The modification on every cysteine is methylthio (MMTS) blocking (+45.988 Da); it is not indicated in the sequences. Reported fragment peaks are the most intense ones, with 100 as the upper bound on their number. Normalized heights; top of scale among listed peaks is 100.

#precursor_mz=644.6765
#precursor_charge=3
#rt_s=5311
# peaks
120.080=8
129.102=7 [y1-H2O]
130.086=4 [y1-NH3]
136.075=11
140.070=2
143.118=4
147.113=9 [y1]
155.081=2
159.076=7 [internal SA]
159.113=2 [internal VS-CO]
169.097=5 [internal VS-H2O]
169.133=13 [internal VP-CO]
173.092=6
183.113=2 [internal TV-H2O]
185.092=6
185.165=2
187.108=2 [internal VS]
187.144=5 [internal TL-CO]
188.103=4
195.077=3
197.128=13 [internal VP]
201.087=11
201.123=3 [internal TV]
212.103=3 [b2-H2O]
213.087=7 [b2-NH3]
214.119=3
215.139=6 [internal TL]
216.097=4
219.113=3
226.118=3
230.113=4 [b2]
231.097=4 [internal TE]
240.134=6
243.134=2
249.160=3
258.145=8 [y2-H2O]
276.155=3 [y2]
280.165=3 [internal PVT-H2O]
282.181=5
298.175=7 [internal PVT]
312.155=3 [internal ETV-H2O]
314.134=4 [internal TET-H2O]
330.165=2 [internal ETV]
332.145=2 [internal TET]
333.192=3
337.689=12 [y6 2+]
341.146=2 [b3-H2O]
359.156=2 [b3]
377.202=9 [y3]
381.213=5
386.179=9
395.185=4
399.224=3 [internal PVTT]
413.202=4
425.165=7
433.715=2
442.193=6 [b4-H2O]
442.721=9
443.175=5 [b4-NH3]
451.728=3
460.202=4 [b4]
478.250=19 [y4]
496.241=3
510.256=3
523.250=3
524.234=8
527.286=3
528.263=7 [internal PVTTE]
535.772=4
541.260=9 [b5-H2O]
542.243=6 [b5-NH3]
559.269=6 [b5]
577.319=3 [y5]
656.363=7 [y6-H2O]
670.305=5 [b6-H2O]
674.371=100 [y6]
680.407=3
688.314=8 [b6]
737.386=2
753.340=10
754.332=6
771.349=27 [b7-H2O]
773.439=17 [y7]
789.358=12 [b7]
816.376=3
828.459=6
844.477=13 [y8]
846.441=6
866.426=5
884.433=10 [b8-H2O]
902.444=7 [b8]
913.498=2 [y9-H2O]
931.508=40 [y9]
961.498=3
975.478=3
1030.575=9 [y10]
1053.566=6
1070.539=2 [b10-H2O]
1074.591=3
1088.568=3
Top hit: QTETVETLVSAVPVTTEK
How sure: 0.99
Runners-up: none
Modified residues: none | Share of listed intensity explained: 69% | Backbone bonds with an ion: 16 of 17 | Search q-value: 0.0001 | Source protein: Uncharacterized protein (AXG93_1823s1020, A0A176VWK6) | Residues: 1113-1130 | Taxon: Marchantia polymorpha

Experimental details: This one is from Marchantia polymorpha. Digestion protease: trypsin. Fragmentation: HCD; instrument: Orbitrap Exploris 480.